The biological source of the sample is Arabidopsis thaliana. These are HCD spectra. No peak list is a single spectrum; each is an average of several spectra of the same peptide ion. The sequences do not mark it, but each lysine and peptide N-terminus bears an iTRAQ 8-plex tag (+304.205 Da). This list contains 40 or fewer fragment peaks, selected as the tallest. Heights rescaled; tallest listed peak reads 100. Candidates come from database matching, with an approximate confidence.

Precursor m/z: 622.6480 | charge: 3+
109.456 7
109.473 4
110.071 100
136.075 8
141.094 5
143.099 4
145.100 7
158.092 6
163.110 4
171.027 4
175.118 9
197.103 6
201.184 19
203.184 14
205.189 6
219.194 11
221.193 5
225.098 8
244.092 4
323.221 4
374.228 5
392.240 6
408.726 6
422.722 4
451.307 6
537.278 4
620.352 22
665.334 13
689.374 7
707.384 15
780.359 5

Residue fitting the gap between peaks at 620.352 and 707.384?
Delta = 87.032; match: serine (S) (residue mass 87.032).

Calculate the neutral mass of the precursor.
1864.922 Da, obtained as 3 × (m/z − 1.00728).

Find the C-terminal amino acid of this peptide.
Arginine, written R.

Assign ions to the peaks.
y1 175.12
y5 537.28
y6 665.33
y7 780.36
b1 392.24
b3 620.35
b4 707.38
b5++ 422.72
y1-NH3 158.09
b4-H2O 689.37
int(SH-CO) 197.10
int(SH) 225.10
int(DQ) 244.09
imm H 110.07

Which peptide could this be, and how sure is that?
SLDSHIEDQFASGR (confidence 0.99)

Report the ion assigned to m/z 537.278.
m/z: 537.278 | Ion: y5 | Description: the last 5 residues (FASGR), charge 1+

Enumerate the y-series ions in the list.
y1, y5, y6 and y7.

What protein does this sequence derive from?
Small ribosomal subunit protein eS8z (RPS8A, Q93VG5), residues 168 to 181.

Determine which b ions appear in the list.
b1, b3, b4 and b5.